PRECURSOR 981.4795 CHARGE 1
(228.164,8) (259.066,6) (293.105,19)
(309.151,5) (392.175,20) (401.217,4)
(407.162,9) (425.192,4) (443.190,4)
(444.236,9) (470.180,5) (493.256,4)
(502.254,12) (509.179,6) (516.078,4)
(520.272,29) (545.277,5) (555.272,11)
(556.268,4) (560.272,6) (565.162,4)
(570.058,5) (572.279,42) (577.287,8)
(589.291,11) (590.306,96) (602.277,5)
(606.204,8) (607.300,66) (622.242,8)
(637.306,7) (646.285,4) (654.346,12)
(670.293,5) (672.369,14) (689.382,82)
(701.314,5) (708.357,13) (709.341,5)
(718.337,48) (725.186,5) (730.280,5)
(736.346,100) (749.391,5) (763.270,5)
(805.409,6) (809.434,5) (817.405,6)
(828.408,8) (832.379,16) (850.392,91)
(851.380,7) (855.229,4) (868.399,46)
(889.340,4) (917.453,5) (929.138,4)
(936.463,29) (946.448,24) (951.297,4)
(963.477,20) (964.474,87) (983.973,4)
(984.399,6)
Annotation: 736.346 (b(6)) | 590.306 (y(5)) | 850.392 (b(7)) | 964.474 (p-NH3) | 689.382 (y(6)) | 607.300 (b(5)) | 718.337 (b(6)-H2O) | 572.279 (y(5)-H2O) | 520.272 (b(4)) | 963.477 (p-H2O) | 392.175 (b(3)) | 293.105 (b(2)) | 832.379 (b(7)-H2O) | 672.369 (y(6)-NH3) | 708.357 (a(6)) | 502.254 (b(4)-H2O) | 589.291 (b(5)-H2O) | 444.236 (int EVKS) | 228.164 (int VK)
Top candidate: YEVKSENL (0.99)
PTMs: none
Measured neutral mass: 980.472 Da

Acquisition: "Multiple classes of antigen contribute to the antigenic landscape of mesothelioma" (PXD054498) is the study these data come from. The specimen is from Homo sapiens. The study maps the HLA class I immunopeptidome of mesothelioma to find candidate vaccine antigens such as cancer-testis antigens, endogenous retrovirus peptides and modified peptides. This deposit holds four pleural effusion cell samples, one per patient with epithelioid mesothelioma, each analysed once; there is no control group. Sample conditions: material: pleural effusion cells; clinical group: epithelioid malignant pleural mesothelioma; extract: HLA class I peptides (W6/32 immunoprecipitation). Measurement was carried out with no protease digestion. Mass spectrometer: Bruker Daltonics timsTOF series.